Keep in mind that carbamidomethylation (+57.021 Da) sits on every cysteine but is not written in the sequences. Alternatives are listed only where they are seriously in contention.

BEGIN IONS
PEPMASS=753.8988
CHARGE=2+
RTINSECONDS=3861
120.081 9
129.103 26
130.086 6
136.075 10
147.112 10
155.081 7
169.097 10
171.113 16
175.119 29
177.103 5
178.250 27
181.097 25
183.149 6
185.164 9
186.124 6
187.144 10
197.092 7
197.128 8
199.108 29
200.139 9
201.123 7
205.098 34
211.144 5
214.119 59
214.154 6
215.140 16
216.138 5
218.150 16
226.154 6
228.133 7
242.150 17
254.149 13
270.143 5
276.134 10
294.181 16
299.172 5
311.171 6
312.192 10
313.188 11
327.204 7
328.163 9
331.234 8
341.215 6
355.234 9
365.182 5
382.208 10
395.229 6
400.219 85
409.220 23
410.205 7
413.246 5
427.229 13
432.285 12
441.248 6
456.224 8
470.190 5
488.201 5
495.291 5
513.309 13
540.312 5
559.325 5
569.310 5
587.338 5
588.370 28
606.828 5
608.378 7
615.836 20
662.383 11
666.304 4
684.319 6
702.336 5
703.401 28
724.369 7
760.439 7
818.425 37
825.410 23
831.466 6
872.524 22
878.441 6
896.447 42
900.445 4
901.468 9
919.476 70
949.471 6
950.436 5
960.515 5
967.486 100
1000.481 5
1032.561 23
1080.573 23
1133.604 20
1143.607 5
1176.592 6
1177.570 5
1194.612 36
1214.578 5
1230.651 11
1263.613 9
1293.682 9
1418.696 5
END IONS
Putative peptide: VNVNIAATTVDAYR
Estimated probability: 99%
Other candidates: none found
Chemical formula: C65H107N19O22 | Precursor error: -0.5 ppm | Explained intensity: 32% | Bonds covered: 9 of 13 | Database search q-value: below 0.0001 | Precursor neutral mass: 1505.783 Da | Stretches of unproven order: V1-N2, T9-D11, A12-Y13
Peak identities: immonium Y at 136.075, y1 at 175.119, a2 at 186.124, b2-NH3 at 197.092, b2 at 214.119, int NIA at 299.172, b3 at 313.188, int VNI at 327.204, int NVN at 328.163, y3 at 409.220, b4-NH3 at 410.205, b4 at 427.229, int NVNI at 441.248, b5 at 540.312, y6 at 724.369, y7 at 825.410, y8-H2O at 878.441, y8 at 896.447, y9-H2O at 949.471, y9 at 967.486, y10 at 1080.573, y11-H2O at 1176.592, y11 at 1194.612, y12 at 1293.682

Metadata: Biological source: Moorella thermoacetica ATCC 39073. Sample details: strain: ATCC 39073. The digestion used trypsin. Instrument and fragmentation method: Orbitrap Fusion Lumos, HCD.